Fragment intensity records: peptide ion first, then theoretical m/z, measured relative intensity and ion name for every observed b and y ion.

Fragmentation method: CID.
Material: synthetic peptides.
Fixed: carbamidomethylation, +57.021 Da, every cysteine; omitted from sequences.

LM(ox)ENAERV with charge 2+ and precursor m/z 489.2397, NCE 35
261.127 24 b2
274.187 10 y2
390.169 12 b3
403.230 14 y3
430.700 24 b7(2+)
432.698 26 y7(2+)
474.267 11 y4
504.212 2 b4
575.249 4 b5
588.310 21 y5
704.292 3 b6
717.353 100 y6
864.388 6 y7

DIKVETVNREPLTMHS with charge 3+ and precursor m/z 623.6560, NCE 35
229.118 3 b2
243.109 6 y2
357.213 3 b3
374.149 1 y3
456.282 8 b4
475.197 2 y4
528.296 2 b9(2+)
542.764 6 y9(2+)
585.324 100 b5
588.281 31 y5
592.298 5 y10(2+)
592.817 6 b10(2+)
641.344 2 b11(2+)
642.822 10 y11(2+)
685.334 8 y6
686.372 3 b6
697.886 3 b12(2+)
707.343 39 y12(2+)
748.409 31 b13(2+)
756.877 82 y13(2+)
785.440 2 b7
814.376 24 y7
820.925 38 y14(2+)
882.459 5 b15(2+)

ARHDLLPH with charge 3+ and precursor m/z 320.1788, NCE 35
156.077 56 y1
183.106 24 b3(2+)
228.146 10 b2
240.619 100 b4(2+)
253.130 46 y2
297.161 38 b5(2+)
297.666 19 y5(2+)
353.703 22 b6(2+)
365.204 29 b3
366.214 54 y3
402.230 12 b7(2+)
444.246 2 y7(2+)
479.298 20 y4
480.231 42 b4
593.315 10 b5
594.325 10 y5
706.399 5 b6

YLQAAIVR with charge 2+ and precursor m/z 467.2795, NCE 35
175.119 4 y1
265.176 12 y5(2+)
274.187 13 y2
277.155 40 b2
329.206 20 y6(2+)
385.748 5 y7(2+)
387.271 19 y3
405.213 28 b3
458.309 38 y4
476.250 6 b4
529.346 52 y5
547.287 8 b5
657.404 100 y6
660.372 6 b6
759.440 3 b7
770.488 3 y7

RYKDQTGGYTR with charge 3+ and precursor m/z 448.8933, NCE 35
175.119 9 y1
248.629 5 y4(2+)
276.167 10 y2
277.140 4 y5(2+)
282.150 26 b4(2+)
320.172 16 b2
327.664 5 y6(2+)
346.180 7 b5(2+)
391.693 3 y7(2+)
396.704 9 b6(2+)
425.214 5 b7(2+)
439.230 17 y3
449.207 1 y8(2+)
453.725 1 b8(2+)
496.251 28 y4
513.254 10 y9(2+)
535.257 3 b9(2+)
553.273 100 y5
563.294 24 b4
585.781 4 b10(2+)
594.786 9 y10(2+)
654.321 38 y6
691.352 5 b5
782.379 3 y7
792.400 1 b6

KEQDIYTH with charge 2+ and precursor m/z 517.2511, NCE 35
156.077 41 y1
257.124 33 y2
258.145 11 b2
386.203 9 b3
389.193 1 b6(2+)
420.188 57 y3
439.716 14 b7(2+)
453.204 2 y7(2+)
501.230 56 b4
533.272 57 y4
614.314 36 b5
648.299 22 y5
776.357 44 y6
777.378 43 b6
878.425 100 b7
905.400 75 y7

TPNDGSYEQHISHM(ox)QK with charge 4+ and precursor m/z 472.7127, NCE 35
199.108 17 b2
299.485 3 y7(3+)
323.652 3 y5(2+)
342.171 11 y8(3+)
380.195 11 y6(2+)
385.185 9 y9(3+)
422.207 11 y3
428.178 20 b4
439.540 69 y10(3+)
448.724 49 y7(2+)
485.199 11 b5
487.558 20 y12(3+)
489.548 6 b13(3+)
512.753 31 y8(2+)
525.900 20 y13(3+)
538.560 9 b14(3+)
559.266 14 y4
563.914 71 y14(3+)
565.231 29 b10(2+)
572.231 31 b6
577.275 100 y9(2+)
581.246 14 b15(3+)
596.265 94 y15(3+)
621.773 6 b11(2+)
646.298 11 y5
658.806 91 y10(2+)
702.322 20 y11(2+)
730.833 46 y12(2+)
733.818 3 b13(2+)
735.294 9 b7
759.382 3 y6
788.346 14 y13(2+)
864.337 6 b8

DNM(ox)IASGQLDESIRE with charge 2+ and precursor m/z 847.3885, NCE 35
304.162 25 y2
377.113 2 b3
417.246 13 y3
431.219 2 y7(2+)
490.197 12 b4
495.249 1 y8(2+)
504.278 58 y4
561.234 13 b5
567.275 7 y10(2+)
602.794 14 y11(2+)
633.320 51 y5
648.266 9 b6
659.336 7 y12(2+)
705.287 5 b7
732.854 36 y13(2+)
748.347 85 y6
773.862 100 b14(2+)
789.875 3 y14(2+)
833.346 12 b8
861.431 62 y7
946.430 20 b9
989.490 20 y8
1046.511 75 y9
1061.457 26 b10
1133.543 92 y10
1190.499 21 b11
1204.580 47 y11
1277.531 7 b12
1390.615 17 b13

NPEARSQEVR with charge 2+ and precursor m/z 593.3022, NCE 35
175.119 9 y1
212.103 2 b2
274.187 88 y2
341.146 3 b3
387.714 1 y6(2+)
403.230 3 y3
412.183 2 b4
423.233 55 y7(2+)
456.712 5 b8(2+)
487.754 10 y8(2+)
506.246 6 b9(2+)
531.289 5 y4
536.281 12 y9(2+)
568.284 12 b5
618.321 16 y5
655.316 2 b6
783.374 5 b7
845.459 3 y7
912.417 100 b8
1011.485 16 b9

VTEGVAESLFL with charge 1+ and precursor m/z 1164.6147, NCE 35
330.166 1 b3
486.256 6 b5
557.293 7 b6
608.329 6 y5
679.366 5 y6
686.336 16 b7
773.368 11 b8
835.456 3 y8
886.452 86 b9
964.499 2 y9
1033.520 100 b10

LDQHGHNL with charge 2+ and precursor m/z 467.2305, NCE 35
229.118 14 b2
246.145 9 y2
344.662 59 b6(2+)
353.175 41 y6(2+)
357.177 6 b3
383.204 5 y3
401.683 100 b7(2+)
410.688 92 y7(2+)
440.225 22 y4
494.236 9 b4
577.284 14 y5
688.316 34 b6
705.343 3 y6
802.359 2 b7
820.370 6 y7

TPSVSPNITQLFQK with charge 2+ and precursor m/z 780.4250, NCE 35
275.171 3 y2
286.140 6 b3
385.208 14 b4
422.240 11 y3
472.240 20 b5
535.324 12 y4
544.809 18 y9(2+)
569.293 3 b6
588.325 23 y10(2+)
637.859 3 y11(2+)
663.382 8 y5
681.375 7 y12(2+)
683.336 3 b7
729.901 36 y13(2+)
764.430 29 y6
796.420 7 b8
877.514 4 y7
897.468 3 b9
991.557 7 y8
1025.526 8 b10
1088.610 100 y9
1138.610 9 b11
1175.642 97 y10
1274.710 9 y11
1285.679 7 b12
1361.742 11 y12
1413.737 6 b13

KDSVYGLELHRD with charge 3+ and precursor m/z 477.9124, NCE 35
214.106 11 y3(2+)
215.618 1 b4(2+)
244.129 3 b2
270.648 26 y4(2+)
290.146 16 y2
335.169 11 y5(2+)
382.203 2 b7(2+)
391.711 10 y6(2+)
420.222 13 y7(2+)
427.205 58 y3
430.230 4 b4
446.724 3 b8(2+)
501.754 18 y8(2+)
540.289 53 y4
551.288 5 y9(2+)
571.796 4 b10(2+)
593.293 6 b5
594.804 36 y10(2+)
649.846 3 b11(2+)
650.314 24 b6
652.318 100 y11(2+)
669.331 38 y5
763.398 13 b7
782.416 3 y6
839.437 10 y7
892.441 16 b8
1002.500 4 y8
1005.525 2 b9